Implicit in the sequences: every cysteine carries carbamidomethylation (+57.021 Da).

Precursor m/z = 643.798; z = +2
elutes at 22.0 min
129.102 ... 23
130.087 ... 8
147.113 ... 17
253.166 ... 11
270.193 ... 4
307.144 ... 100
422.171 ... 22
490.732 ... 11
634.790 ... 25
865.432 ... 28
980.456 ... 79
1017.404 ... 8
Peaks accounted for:
  147.113 y1 +K
  307.144 y2 +C
  422.171 y3 +D
  1017.404 y10
  270.193 b2 +IR
  865.432 b9
  980.456 b10 +D
  490.732 b10++
  129.102 y1-H2O
  130.087 y1-NH3
  253.166 b2-NH3
  634.790 parent-H2O++
Top hit: IRHGSAGADDCK [0.90]
Modifications: only the fixed ones | Matched intensity: 100% | Bond coverage: 4 of 11 | Protein: Hemerythrin-like domain-containing protein (PP_0536, Q88QF8) | Protein positions: 29-40 | Measured neutral mass: 1285.581 Da | Residues the ladder does not order: I1-R2, H3-D9

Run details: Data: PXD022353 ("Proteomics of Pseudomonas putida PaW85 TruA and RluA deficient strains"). Sample: Pseudomonas putida KT2440. Conditions of this sample: strain: PaW85 (KT2440 isogenic); material: whole cells; genotype: rluA deletion; medium: M9 glucose + casamino acids; time: mid-log phase. Proteolysis was carried out with trypsin. What were the spectra measured on? LTQ Orbitrap XL.